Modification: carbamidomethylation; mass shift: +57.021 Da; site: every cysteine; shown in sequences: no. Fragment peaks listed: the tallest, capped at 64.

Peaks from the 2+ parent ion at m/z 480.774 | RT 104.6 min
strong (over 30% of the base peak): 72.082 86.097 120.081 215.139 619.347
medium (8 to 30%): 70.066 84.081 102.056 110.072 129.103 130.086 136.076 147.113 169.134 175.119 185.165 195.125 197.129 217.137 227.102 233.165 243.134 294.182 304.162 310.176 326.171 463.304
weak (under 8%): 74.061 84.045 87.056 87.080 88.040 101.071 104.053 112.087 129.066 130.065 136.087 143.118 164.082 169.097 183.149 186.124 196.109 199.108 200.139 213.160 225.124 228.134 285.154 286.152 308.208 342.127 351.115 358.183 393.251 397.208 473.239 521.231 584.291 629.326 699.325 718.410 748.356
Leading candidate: EIVPEVFK (98%)
Elemental formula: C46H73N9O13 | Calculated monoisotopic mass: 959.5328 Da | Backbone bonds with an ion: 5 of 7 | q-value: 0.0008 | Source protein: Uncharacterized protein (CELE_K08F4.5, Q21354) | Species: Caenorhabditis elegans | Stretches of unproven order: E1-I2, P4-E5
Explained peaks:
y1	147.11
y2	294.18
y3	393.25
y5	619.35
y5(2+)	310.18
y6	718.41
b2	243.13
y1-H2O	129.10
y1-NH3	130.09
b2-H2O	225.12
a1	102.06
a2	215.14
int VP-CO	169.13
int IV-CO	185.17
int VP	197.13
int PE-CO	199.11
int IV	213.16
int PE	227.10
int VPE	326.17
int PEVF	473.24
imm. P	70.07
imm. V	72.08
imm. E-H2O	84.05
imm. K-NH3	84.08
imm. L/I	86.10
imm. F	120.08

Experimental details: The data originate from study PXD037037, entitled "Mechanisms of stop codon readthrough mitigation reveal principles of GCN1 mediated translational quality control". Species in the dataset: Caenorhabditis elegans and Homo sapiens. Proteins were digested with trypsin. How were the spectra acquired? On Q Exactive HF, using HCD.